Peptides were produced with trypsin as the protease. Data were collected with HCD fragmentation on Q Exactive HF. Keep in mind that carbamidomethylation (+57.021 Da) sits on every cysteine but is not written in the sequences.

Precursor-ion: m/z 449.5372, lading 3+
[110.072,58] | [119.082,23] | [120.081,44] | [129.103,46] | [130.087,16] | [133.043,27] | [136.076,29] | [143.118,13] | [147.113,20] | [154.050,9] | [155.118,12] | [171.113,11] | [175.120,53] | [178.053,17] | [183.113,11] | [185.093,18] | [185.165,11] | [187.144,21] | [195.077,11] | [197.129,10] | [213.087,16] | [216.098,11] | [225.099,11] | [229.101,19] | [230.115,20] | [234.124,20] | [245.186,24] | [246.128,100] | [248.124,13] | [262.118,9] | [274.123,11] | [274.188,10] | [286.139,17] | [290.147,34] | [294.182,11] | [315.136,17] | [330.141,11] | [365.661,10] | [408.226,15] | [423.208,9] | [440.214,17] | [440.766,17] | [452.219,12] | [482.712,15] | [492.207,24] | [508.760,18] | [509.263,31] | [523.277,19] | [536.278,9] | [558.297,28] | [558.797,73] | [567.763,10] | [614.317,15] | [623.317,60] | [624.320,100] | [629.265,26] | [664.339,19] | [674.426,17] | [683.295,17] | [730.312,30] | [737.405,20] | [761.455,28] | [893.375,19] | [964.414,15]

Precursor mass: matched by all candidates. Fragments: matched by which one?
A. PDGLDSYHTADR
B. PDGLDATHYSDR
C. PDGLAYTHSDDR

C fits best.

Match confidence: very high
Assigned peaks: 110.07 imm. H, 136.08 imm. Y, 175.12 y1, 185.09 a2, 195.08 b2-H2O, 213.09 b2, 286.14 int. DGL, 290.15 y2, 315.14 y5²⁺, 365.66 y6²⁺, 482.71 y8²⁺, 492.21 y4, 567.76 y10²⁺, 629.27 y5, 730.31 y6, 893.38 y7, 964.41 y8